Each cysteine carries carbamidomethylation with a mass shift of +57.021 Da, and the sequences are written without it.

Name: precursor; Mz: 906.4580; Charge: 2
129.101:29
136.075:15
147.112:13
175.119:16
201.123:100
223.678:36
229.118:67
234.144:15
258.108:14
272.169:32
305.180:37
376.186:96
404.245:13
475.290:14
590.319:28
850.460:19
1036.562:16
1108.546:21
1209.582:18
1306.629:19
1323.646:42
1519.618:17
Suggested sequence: DLFLNTEEFIDAVASK 99%
Monoisotopic mass: 1810.8989 Da
Bonds covered: 12 of 15
Observed mass: 1810.901 Da
Order taken from the database: D1-L2, F9-I10
Fragment annotation:
147.112 y_1
234.144 y_2
305.180 y_3
404.245 y_4
475.290 y_5
590.319 y_6
850.460 y_8
1108.546 y_10
1209.582 y_11
1323.646 y_12
229.118 b_2
376.186 b_3
129.101 y_1-H2O
1306.629 y_12-NH3
201.123 a_2

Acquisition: This sample is of Arabidopsis thaliana origin. The sample: material: seedlings; time: 14 days; extract: anti-GFP co-immunoprecipitate. Digestion of the proteins employed trypsin. MS instrument: Q Exactive. Note that fragments of known charge are reported as if singly charged.